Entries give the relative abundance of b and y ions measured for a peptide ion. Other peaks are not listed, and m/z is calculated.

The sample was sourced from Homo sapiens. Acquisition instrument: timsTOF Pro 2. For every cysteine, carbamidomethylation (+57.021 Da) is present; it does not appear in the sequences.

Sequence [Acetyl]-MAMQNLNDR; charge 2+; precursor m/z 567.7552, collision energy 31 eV
[
• 290.15|0.39 [y2]
• 404.19|0.48 [y3]
• 517.27|0.49 [y4]
• 618.24|0.33 [b5]
• 631.32|1.00 [y5]
• 731.32|0.59 [b6]
• 759.37|0.71 [y6]
• 845.36|0.40 [b7]
]

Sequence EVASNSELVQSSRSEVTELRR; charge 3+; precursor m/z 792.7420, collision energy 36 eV
[
• 229.12|0.47 [b2]
• 444.30|0.45 [y3]
• 717.30|0.35 [b7]
• 724.38|0.61 [y12++]
• 773.92|1.00 [y13++]
• 830.46|0.78 [y14++]
• 902.44|0.60 [b17++]
• 938.50|0.49 [y16++]
• 995.52|0.51 [y17++]
• 1039.04|0.80 [y18++]
• 1074.55|0.51 [y19++]
• 1546.83|0.08 [y13]
]

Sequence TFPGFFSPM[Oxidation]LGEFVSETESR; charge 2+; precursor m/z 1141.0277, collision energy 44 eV
[
• 492.24|0.87 [y4]
• 550.27|0.39 [b5]
• 697.33|0.13 [b6]
• 708.32|1.00 [y6]
• 784.37|0.70 [b7]
• 1028.45|0.31 [b9]
• 1140.52|0.64 [y10]
• 1141.54|0.95 [b10]
• 1400.64|0.26 [y12]
• 1474.67|0.81 [b13]
• 1497.69|0.12 [y13]
]

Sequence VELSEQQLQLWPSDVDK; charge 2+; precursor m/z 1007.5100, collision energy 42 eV
[
• 262.14|0.21 [y2]
• 342.20|0.23 [b3]
• 361.21|0.11 [y3]
• 429.23|0.20 [b4]
• 476.24|0.26 [y4]
• 558.28|0.17 [b5]
• 563.27|0.23 [y5]
• 660.32|1.00 [y6]
• 686.34|0.21 [b6]
• 814.39|0.25 [b7]
• 846.40|0.63 [y7]
• 927.48|0.29 [b8]
• 959.48|0.15 [y8]
• 1055.54|0.04 [b9]
• 1087.54|0.19 [y9]
• 1168.62|0.22 [b10]
• 1200.63|0.10 [y10]
• 1328.68|0.12 [y11]
• 1354.70|0.30 [b11]
• 1456.74|0.17 [y12]
• 1672.82|0.13 [y14]
]

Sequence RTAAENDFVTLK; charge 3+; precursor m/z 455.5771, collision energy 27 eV
[
• 260.20|1.00 [y2]
• 329.19|0.98 [b3]
• 361.24|0.42 [y3]
• 379.68|0.33 [b7++]
• 400.23|0.87 [b4]
• 460.31|0.88 [y4]
• 529.27|0.53 [b5]
• 607.38|0.70 [y5]
• 643.32|0.04 [b6]
• 722.41|0.27 [y6]
• 758.34|0.65 [b7]
• 836.45|0.50 [y7]
• 905.41|0.15 [b8]
]

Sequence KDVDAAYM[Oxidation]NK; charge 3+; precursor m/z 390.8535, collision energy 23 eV
[
• 261.16|1.00 [y2]
• 343.20|0.66 [b3]
• 408.19|0.75 [y3]
• 458.22|0.59 [b4]
• 529.26|0.99 [b5]
• 571.25|0.87 [y4]
• 600.30|0.92 [b6]
• 642.29|0.86 [y5]
• 713.33|0.91 [y6]
• 828.36|0.24 [y7]
]

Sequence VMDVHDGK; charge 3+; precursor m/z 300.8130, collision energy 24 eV
[
• 204.13|1.00 [y2]
• 319.16|0.93 [y3]
• 335.66|0.57 [y6++]
• 456.22|0.60 [y4]
• 555.29|0.97 [y5]
• 670.32|0.42 [y6]
]

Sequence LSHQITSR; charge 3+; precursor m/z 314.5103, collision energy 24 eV
[
• 262.15|0.98 [y2]
• 338.18|0.74 [b3]
• 363.20|0.84 [y3]
• 371.20|0.62 [y6++]
• 466.24|0.28 [b4]
• 476.28|1.00 [y4]
• 604.34|0.61 [y5]
]

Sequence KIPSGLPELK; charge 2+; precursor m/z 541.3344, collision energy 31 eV
[
• 242.19|0.15 [b2]
• 260.20|0.17 [y2]
• 389.24|0.13 [y3]
• 486.29|0.30 [y4]
• 596.38|0.13 [b6]
• 599.38|0.13 [y5]
• 656.40|0.03 [y6]
• 743.43|0.26 [y7]
• 822.47|0.19 [b8]
• 840.48|1.00 [y8]
• 935.56|0.14 [b9]
• 953.57|0.09 [y9]
]